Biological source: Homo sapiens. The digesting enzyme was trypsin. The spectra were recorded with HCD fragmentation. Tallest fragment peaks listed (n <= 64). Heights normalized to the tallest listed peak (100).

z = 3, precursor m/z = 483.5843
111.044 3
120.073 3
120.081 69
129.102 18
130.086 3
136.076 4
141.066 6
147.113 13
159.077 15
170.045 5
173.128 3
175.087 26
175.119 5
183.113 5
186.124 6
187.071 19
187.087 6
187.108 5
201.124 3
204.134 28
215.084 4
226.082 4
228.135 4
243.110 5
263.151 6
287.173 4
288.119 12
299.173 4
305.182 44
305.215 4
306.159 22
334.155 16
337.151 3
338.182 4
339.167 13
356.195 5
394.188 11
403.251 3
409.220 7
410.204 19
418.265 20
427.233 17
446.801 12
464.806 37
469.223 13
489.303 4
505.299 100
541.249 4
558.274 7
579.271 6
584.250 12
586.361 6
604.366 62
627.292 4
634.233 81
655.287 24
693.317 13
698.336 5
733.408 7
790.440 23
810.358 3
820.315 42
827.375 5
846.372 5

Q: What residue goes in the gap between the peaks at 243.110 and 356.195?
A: gap=113.085; residue=leucine or isoleucine (L/I); residue mass=113.084

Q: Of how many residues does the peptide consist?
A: Peptide length = 14 residues.

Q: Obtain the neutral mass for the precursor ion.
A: The m/z less the proton mass (1.00728), all multiplied by 3, is 1447.731 Da.

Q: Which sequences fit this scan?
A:
1) QNLAMTGEVSLTGK	almost certain, 99%

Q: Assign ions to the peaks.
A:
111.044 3 ?
120.073 3 ?
120.081 69 ?
129.102 18 y1-H2O
130.086 3 y1-NH3
136.076 4 ?
141.066 6 TG-H2O internal
147.113 13 y1
159.077 15 TG internal
170.045 5 ?
173.128 3 ?
175.087 26 ?
175.119 5 ?
183.113 5 ?
186.124 6 y2-H2O
187.071 19 GE internal
187.087 6 ?
187.108 5 y2-NH3
201.124 3 y4-NH3 2+
204.134 28 y2
215.084 4 ?
226.082 4 b2-NH3
228.135 4 NL internal
243.110 5 b2
263.151 6 ?
287.173 4 y3-H2O
288.119 12 TGE internal
299.173 4 NLA internal
305.182 44 y3
305.215 4 ?
306.159 22 ?
334.155 16 ?
337.151 3 ?
338.182 4 b3-H2O
339.167 13 b3-NH3
356.195 5 b3
394.188 11 ?
403.251 3 ?
409.220 7 b4-H2O
410.204 19 b4-NH3
418.265 20 y4
427.233 17 b4
446.801 12 ?
464.806 37 ?
469.223 13 ?
489.303 4 ?
505.299 100 y5
541.249 4 b5-NH3
558.274 7 b5
579.271 6 ?
584.250 12 ?
586.361 6 y6-H2O
604.366 62 y6
627.292 4 ?
634.233 81 ?
655.287 24 ?
693.317 13 ?
698.336 5 b7-H2O
733.408 7 y7
790.440 23 y8
810.358 3 ?
820.315 42 ?
827.375 5 b8-H2O
846.372 5 ?

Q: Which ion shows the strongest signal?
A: Peak m/z 505.299 -> y5: the last 5 residues (SLTGK), charge 1+.

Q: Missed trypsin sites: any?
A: No, none.